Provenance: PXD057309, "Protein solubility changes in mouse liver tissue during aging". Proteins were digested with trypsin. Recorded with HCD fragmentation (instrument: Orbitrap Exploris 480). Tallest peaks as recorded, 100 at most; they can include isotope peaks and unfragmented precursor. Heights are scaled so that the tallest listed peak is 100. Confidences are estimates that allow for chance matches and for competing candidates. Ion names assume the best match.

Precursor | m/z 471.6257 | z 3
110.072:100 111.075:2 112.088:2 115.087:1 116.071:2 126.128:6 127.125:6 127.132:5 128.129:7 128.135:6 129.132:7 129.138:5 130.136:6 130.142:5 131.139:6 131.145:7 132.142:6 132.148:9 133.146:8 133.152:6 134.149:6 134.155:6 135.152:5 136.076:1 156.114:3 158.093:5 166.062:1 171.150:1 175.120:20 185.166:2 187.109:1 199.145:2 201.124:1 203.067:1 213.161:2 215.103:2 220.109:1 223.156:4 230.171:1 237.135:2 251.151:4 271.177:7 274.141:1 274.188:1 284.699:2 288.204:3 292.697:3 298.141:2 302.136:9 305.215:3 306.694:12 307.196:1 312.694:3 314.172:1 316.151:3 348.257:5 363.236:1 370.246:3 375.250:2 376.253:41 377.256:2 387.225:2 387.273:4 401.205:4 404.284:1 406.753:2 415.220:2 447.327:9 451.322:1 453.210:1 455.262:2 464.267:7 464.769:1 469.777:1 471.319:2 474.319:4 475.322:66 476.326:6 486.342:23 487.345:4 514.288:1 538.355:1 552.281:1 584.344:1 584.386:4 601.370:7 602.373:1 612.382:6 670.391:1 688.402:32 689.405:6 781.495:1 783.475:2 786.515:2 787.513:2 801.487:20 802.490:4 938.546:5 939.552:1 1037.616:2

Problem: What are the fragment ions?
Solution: y1 175.120; y2 288.204; y3 387.273; y4 486.342; y5 601.370; y6 688.402; y7 801.487; y8 938.546; y8^2 469.777; y9 1037.616; b1 376.253; b2 475.322; b3 612.382; b3^2 306.694; b4^2 363.236; b5^2 406.753; b6^2 464.267; y1-NH3 158.093; y2-NH3 271.177; y3-NH3 370.246; y5-NH3 584.344; y6-H2O 670.391; y7-H2O 783.475; b6-H2O^2 455.262; a1 348.257; a2 447.327; a3 584.386; internal VV-CO 171.150; internal VL-CO 185.166; internal DV-CO 187.109; internal VV 199.145; internal LS 201.124; internal SD 203.067; internal VL 213.161; internal DV 215.103; internal HL-CO 223.156; internal VH 237.135; internal HL 251.151; internal LSD-H2O 298.141; internal SDV 302.136; internal DVV 314.172; internal LSD 316.151; internal SDVV 401.205; internal LSDV 415.220; internal HLSD 453.210; immonium H 110.072; immonium R-NH3 112.088; cleaved tag 305.215; tag reporter 126.128; tag reporter 127.125; tag reporter 127.132; tag reporter 128.129; tag reporter 128.135; tag reporter 129.132; tag reporter 129.138; tag reporter 130.136; tag reporter 130.142; tag reporter 131.139; tag reporter 131.145; tag reporter 132.142; tag reporter 132.148; tag reporter 133.146; tag reporter 133.152; tag reporter 134.149; tag reporter 134.155; tag reporter 135.152; immonium H iso1 111.075; b3^2 iso1 307.196; b1 iso1 377.256; b6^2 iso1 464.769; b2 iso1 476.326; y4 iso1 487.345; y5 iso1 602.373; y6 iso1 689.405; y7 iso1 802.490; y8 iso1 939.552

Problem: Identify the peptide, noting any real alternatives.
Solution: (+304.21)-AVHLSDVVLR
Confidence: 0.99

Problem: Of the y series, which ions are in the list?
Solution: y1, y2, y3, y4, y5, y6, y7, y8 and y9.